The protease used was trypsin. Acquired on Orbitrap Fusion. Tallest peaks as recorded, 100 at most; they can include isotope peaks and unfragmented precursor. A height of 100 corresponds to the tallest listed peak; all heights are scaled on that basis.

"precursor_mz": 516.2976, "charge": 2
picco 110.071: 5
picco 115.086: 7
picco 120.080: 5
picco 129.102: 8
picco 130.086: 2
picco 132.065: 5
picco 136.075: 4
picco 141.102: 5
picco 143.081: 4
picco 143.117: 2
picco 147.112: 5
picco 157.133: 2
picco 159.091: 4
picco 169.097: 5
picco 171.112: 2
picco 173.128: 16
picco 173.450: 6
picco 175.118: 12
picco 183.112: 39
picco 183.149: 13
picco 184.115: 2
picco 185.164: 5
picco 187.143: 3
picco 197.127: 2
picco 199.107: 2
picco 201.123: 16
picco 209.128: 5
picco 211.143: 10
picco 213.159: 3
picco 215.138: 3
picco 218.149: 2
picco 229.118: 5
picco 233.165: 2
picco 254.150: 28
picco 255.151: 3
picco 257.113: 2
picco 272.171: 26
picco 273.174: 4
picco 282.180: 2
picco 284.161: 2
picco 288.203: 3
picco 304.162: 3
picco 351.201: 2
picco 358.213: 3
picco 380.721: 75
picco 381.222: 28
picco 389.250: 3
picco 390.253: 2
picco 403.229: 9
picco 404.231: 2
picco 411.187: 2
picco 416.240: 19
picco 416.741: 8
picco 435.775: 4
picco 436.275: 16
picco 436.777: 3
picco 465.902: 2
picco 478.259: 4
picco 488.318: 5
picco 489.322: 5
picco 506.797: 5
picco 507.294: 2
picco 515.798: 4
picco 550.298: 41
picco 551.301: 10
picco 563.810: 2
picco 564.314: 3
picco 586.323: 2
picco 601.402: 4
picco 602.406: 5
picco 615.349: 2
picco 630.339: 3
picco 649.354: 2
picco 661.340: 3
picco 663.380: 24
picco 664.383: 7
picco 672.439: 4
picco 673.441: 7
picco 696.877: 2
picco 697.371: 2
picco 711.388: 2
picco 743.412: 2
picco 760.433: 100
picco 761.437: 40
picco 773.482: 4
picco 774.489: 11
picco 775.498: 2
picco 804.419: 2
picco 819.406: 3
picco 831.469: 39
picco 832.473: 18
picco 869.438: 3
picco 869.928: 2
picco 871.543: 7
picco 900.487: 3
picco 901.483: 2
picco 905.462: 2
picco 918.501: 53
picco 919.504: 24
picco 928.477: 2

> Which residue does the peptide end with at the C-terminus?
Arginine [R].

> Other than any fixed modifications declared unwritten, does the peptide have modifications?
No, none to report.

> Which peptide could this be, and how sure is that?
  ISAPLFVER, almost certain, 99%

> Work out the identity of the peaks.
760.433 is y6 | 380.721 is y6^2 | 918.501 is y8 | 550.298 is y4 | 761.437 is y6 isotope | 183.112 is b2-18 | 831.469 is y7 | 381.222 is y6^2 isotope | 254.150 is b3-18 | 919.504 is y8 isotope | 663.380 is y5 | 416.240 is y7^2 | 832.473 is y7 isotope | 201.123 is b2 | 173.128 is a2 | 183.149 is internal-PL-28 | 175.118 is y1 | 211.143 is internal-PL | 551.301 is y4 isotope | 403.229 is y3 | 416.741 is y7^2 isotope | 664.383 is y5 isotope | 120.080 is imm. F | 169.097 is internal-AP | 229.118 is internal-VE | 141.102 is internal-AP-28 | 358.213 is internal-PLF | 304.162 is y2 | 255.151 is b3-18 isotope | 900.487 is y8-18 | 184.115 is b2-18 isotope | 404.231 is y3 isotope | 743.412 is y6-17 | 351.201 is b4-18 | 282.180 is internal-APL | 586.323 is internal-PLFVE | 901.483 is y8-18 isotope